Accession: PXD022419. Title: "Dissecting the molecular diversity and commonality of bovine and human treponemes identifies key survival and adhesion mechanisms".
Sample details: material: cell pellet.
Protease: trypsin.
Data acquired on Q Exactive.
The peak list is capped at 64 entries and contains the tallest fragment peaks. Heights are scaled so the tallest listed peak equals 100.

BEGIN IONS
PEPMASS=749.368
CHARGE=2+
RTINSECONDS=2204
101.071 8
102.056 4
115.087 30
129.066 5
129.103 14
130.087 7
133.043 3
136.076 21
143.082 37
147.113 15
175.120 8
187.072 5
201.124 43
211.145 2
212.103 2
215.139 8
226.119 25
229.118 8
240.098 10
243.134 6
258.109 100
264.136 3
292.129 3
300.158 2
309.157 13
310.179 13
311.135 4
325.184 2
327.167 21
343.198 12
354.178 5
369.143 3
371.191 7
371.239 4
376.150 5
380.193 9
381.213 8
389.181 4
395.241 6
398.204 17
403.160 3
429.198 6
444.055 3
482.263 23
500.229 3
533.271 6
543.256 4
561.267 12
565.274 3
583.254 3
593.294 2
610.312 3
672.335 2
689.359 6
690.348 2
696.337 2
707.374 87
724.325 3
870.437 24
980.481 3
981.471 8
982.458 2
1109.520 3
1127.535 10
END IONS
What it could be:
1. AADIEQYPQTAYK (0.99)
Elemental formula: C67H100N16O23
Calculated monoisotopic mass: 1496.7147 Da
Matched intensity: 88%
Bond coverage: 11 of 12
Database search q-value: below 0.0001
Fragment ions:
| m/z | ion |
|---|---|
| 101.071 | imm(Q) |
| 102.056 | imm(E) |
| 115.087 | a2 |
| 129.103 | y1-H2O |
| 130.087 | y1-NH3 |
| 136.076 | imm(Y) |
| 143.082 | b2 |
| 147.113 | y1 |
| 187.072 | internal-AD |
| 201.124 | internal-DI-CO |
| 215.139 | internal-IE-CO |
| 226.119 | internal-PQ |
| 229.118 | internal-DI |
| 240.098 | b3-H2O |
| 243.134 | internal-IE |
| 258.109 | b3 |
| 264.136 | internal-QY-CO |
| 292.129 | internal-QY |
| 300.158 | internal-ADI |
| 309.157 | internal-PQT-H2O |
| 310.179 | y2 |
| 327.167 | internal-PQT |
| 343.198 | a4 |
| 371.191 | b4 |
| 381.213 | y3 |
| 389.181 | internal-QYP |
| 398.204 | internal-PQTA |
| 429.198 | internal-ADIE |
| 482.263 | y4 |
| 500.229 | b5 |
| 561.267 | internal-PQTAY |
| 593.294 | y5-NH3 |
| 610.312 | y5 |
| 689.359 | y6-H2O |
| 690.348 | y6-NH3 |
| 707.374 | y6 |
| 870.437 | y7 |
| 980.481 | y8-H2O |
| 981.471 | y8-NH3 |
| 1109.520 | y9-H2O |
| 1127.535 | y9 |